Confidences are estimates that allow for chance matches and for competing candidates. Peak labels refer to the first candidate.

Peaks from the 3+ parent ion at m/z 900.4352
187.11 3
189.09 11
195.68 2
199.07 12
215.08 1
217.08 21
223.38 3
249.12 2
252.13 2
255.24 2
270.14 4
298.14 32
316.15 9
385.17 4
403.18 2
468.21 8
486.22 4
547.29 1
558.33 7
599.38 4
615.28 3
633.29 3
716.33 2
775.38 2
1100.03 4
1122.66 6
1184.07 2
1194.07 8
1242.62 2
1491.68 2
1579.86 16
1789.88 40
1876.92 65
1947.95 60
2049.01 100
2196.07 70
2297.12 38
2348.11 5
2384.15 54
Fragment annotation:
y6	558.33
y18	1789.88
y19	1876.92
y20	1947.95
y21	2049.01
y22	2196.07
y23	2297.12
y24	2384.15
b2	217.08
b3	316.15
b4	403.18
y24-NH3 2+	1184.07
b2-H2O	199.07
b3-H2O	298.14
b4-H2O	385.17
b5-H2O	486.22
b6-H2O	633.29
a2	189.09
internal-VS	187.11
internal-TF	249.12
What it could be:
#1 DTVSTFTASGAITEMAEASRDAAVAAR | fairly confident, 90%
Mods: none; Theoretical neutral mass: 2698.2868 Da; Error: -1.1 ppm; Cleavages seen: 9 of 26; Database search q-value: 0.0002; Protein match: Uncharacterized protein (NVIE_019190, A0A060HSN4); Observed mass: 2698.284 Da; Order not shown by the fragments: D1-T2, G10-D21, A22-R27

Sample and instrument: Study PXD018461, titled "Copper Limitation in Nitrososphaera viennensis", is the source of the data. Sample: Nitrososphaera viennensis EN76. The sample: strain: EN76; material: cells; treatment: copper limitation (TETA chelator); time: 13 days; extract: TRIzol protein extract. Digestion: trypsin. Instrument used: Q Exactive Plus. Note that fragments of known charge are reported as if singly charged.